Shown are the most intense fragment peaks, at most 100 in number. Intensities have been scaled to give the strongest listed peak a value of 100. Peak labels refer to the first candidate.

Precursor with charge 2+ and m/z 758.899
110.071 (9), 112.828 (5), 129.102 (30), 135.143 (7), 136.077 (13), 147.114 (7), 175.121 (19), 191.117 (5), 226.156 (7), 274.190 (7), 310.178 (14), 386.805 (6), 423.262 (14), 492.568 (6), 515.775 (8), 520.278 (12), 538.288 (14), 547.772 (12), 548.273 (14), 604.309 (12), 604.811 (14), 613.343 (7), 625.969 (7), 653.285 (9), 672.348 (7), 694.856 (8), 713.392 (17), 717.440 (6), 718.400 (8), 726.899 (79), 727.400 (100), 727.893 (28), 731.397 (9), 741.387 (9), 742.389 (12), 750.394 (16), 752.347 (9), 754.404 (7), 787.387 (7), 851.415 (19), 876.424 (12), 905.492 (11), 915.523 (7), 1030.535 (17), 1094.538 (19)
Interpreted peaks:
y1-H2O 129.102
immonium Y 136.077
y1 147.114
y2 310.178
y3 423.262
y4-H2O 520.278
y4 538.288
b9^2 547.772
b9^2 13C 548.273
b10^2 604.309
b10^2 13C 604.811
parent-CH4SO^2 726.899
parent-CH4SO^2 13C 727.400
parent-NH3^2 750.394
b6 752.347
b7 851.415
b9-CH4SO 1030.535
b9 1094.538
What it could be:
* M(+15.99)RDSFVVKDLYK - 99%
PTMs: oxidation on M1
Elemental formula: C68H109N17O20S
Calculated mass: 1515.7756 Da
Explained intensity: 62%
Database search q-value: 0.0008
Protein's organism: Acididesulfobacillus acetoxydans

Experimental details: Taxon: Acididesulfobacillus acetoxydans. Recorded for this sample: strain: DSM 29876; material: cells; medium: anoxic basal medium with glycerol and yeast extract; time: mid-exponential phase; treatment: sulfate as electron acceptor (20 mM sulfate). Protease for the digest: trypsin. Fragmentation: HCD; instrument: Orbitrap Exploris 480.